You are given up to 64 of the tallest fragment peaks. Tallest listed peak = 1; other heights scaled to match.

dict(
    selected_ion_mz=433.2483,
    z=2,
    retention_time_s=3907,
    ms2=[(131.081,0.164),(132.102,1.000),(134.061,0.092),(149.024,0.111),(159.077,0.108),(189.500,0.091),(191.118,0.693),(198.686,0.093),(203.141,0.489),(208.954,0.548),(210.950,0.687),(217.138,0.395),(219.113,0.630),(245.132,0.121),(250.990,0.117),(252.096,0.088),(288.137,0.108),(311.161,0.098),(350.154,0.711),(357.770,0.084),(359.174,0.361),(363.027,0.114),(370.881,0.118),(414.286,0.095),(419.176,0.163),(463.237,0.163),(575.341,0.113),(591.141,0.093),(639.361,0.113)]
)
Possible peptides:
1. AFMILSAL | firm
Chemical formula: C41H68N8O10S
Theoretical neutral mass: 864.4779 Da
Error: +4.8 ppm
Intensity explained: 58%
Protein match: Lens fiber membrane intrinsic protein (LIM2, P55344)
Residues: 66-73
Protein's organism: Homo sapiens
Neutral mass: 864.482 Da
Peptide ends: one end was not made by the enzyme
Residues whose order the peaks leave open: A1-F2, L5-S6
Marked peaks:
131.081: int. SA-CO
132.102: y1
159.077: int. SA
191.118: a2
203.141: y2
217.138: int. MI-CO
219.113: b2
245.132: int. MI
350.154: b3
463.237: b4

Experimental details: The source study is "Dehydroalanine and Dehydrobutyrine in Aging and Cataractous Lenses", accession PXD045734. Sample organism: Homo sapiens. Conditions of this sample: material: lens fiber cells; extract: urea-insoluble fraction; lens region: cortex. Enzymatic digestion was performed using trypsin. Measured on Q Exactive (HCD).